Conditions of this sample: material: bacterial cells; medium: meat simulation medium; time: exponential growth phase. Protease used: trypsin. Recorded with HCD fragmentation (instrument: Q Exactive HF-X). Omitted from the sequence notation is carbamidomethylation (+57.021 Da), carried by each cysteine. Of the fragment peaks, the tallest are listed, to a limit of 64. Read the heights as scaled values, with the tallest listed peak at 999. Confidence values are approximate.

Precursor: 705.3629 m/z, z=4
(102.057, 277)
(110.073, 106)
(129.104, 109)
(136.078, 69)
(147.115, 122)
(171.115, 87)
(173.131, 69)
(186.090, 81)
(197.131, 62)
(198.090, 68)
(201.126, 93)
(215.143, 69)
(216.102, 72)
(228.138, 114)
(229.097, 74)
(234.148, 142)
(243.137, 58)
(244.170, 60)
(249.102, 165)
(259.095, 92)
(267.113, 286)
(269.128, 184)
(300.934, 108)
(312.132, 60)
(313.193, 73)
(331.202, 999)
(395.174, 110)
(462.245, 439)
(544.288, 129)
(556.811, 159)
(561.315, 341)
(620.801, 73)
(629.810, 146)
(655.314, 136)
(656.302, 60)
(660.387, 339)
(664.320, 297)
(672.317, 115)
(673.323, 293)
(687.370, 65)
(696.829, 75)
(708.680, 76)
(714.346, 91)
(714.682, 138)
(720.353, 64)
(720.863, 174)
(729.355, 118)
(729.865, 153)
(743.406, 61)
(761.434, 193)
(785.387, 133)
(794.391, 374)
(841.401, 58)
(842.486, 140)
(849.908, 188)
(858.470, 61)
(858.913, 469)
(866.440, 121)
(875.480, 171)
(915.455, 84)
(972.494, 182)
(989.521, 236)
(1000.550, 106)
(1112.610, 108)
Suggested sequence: EHQSVVQHANGASLEEINNTVVMPSK (99%)
Modifications: none
Chemical formula: C118H192N36O42S
Precursor error: +18.1 ppm
Bonds covered: 16 of 25
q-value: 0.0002
Species: Brochothrix thermosphacta
Neutral mass: 2817.422 Da
Peak annotations: 102.057 = a1, 110.073 = immonium H, 129.104 = y1-H2O, 147.115 = y1, 173.131 = int SL-CO, 186.090 = int AN, 198.090 = b3++, 201.126 = int SL, 215.143 = int LE-CO, 216.102 = int QS, 228.138 = int VQ, 229.097 = int NN, 234.148 = y2, 243.137 = int LE, 249.102 = b2-H2O, 259.095 = int EE, 267.113 = b2, 313.193 = y3-H2O, 331.202 = y3, 395.174 = b3, 462.245 = y4, 544.288 = y5-NH3, 561.315 = y5, 620.801 = b12-H2O++, 629.810 = b12++, 660.387 = y6, 664.320 = b13-H2O++, 673.323 = b13++, 720.353 = b20+++, 720.863 = b14-H2O++, 729.865 = b14++, 761.434 = y7, 785.387 = b15-H2O++, 794.391 = b15++, 849.908 = b16-H2O++, 858.913 = b16++, 875.480 = y8, 915.455 = b17++, 972.494 = y9-NH3, 989.521 = y9